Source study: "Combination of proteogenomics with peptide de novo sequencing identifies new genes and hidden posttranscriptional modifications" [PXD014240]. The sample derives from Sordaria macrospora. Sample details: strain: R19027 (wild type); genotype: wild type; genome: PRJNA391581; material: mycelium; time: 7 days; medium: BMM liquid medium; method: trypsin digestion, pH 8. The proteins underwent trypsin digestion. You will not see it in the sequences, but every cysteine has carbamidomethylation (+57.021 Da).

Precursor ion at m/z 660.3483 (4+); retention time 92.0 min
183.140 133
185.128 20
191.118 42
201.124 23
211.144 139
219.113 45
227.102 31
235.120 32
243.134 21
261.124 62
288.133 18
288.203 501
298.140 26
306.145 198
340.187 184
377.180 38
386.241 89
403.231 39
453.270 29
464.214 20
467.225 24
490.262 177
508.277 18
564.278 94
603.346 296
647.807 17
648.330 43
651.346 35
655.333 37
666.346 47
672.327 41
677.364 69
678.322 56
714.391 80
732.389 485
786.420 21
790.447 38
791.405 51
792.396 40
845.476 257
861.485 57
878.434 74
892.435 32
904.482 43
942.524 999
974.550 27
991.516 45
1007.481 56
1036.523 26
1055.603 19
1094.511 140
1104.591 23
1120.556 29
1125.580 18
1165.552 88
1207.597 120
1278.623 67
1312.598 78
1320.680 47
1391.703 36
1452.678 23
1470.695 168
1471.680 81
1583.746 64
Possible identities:
1) SAFASESLNPHSLEILPLELSDLR, 99%
Modifications: none
Calculated mass: 2637.3650 Da
Error: -0.3 ppm
Intensity explained: 67%
Source protein: Uncharacterized protein (SMACR_03255, A0A8S9A0D6)
Peaks accounted for: [(288.203, "y2"), (403.231, "y3"), (490.262, "y4"), (603.346, "y5"), (732.389, "y6"), (845.476, "y7"), (942.524, "y8"), (1055.603, "y9"), (306.145, "b3"), (377.180, "b4"), (464.214, "b5"), (1470.695, "b14"), (792.396, "b15^2+"), (288.133, "b3-18"), (1452.678, "b14-18"), (191.118, "int AF-28"), (201.124, "int SL"), (211.144, "int LP"), (219.113, "int AF"), (235.120, "int PH"), (243.134, "int LE"), (340.187, "int PLE"), (453.270, "int EILP"), (467.225, "int HSLE"), (564.278, "int PHSLE"), (655.333, "int PLELSD"), (677.364, "int PHSLEI")]